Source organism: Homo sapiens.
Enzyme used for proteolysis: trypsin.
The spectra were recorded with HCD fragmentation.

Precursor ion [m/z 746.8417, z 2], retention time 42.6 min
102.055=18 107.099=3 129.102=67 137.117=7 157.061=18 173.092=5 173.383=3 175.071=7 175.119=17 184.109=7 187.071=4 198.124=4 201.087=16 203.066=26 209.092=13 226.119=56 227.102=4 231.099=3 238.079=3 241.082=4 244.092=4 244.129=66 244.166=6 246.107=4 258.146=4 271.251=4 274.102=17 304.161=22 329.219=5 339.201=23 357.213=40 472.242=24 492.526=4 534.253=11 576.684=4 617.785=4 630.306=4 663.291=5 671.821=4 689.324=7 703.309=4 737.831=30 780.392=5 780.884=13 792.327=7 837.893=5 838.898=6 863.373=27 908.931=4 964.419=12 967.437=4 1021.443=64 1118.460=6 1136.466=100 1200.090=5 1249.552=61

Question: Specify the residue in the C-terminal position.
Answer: R = arginine.

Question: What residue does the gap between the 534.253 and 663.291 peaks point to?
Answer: They sit 129.038 apart, and that matches glutamate (E) (residue mass 129.043).

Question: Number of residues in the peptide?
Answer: Residues: 13.

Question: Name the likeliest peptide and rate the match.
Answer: DKIDGTAEETEER
Probability correct: 0.99
Not ruled out: -

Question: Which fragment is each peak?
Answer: imm. E (102.055); internal-TA (173.092); y1 (175.119); internal-AE (201.087); b2-H2O (226.119); b2-NH3 (227.102); internal-ET (231.099); b2 (244.129); internal-DGT (274.102); y2 (304.161); a3 (329.219); b3-H2O (339.201); b3 (357.213); b4 (472.242); y4 (534.253); b6 (630.306); y5 (663.291); y12 2+ (689.324); prec-H2O 2+ (737.831); y6 (792.327); y7 (863.373); y8 (964.419); y9 (1021.443); y10-H2O (1118.460); y10 (1136.466); y11 (1249.552)

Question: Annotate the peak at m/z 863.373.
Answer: The annotation at m/z 863.373 is y7, which stands for the last 7 residues (AEETEER), charge 1+.

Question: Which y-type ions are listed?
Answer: y1, y2, y4, y5, y6, y7, y8, y9, y10, y11 and y12.

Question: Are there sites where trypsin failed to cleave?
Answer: Total missed: 1 (after K2).

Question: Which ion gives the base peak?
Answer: The peak at m/z 1136.466 is the ion y10, which here means the last 10 residues (DGTAEETEER), charge 1+.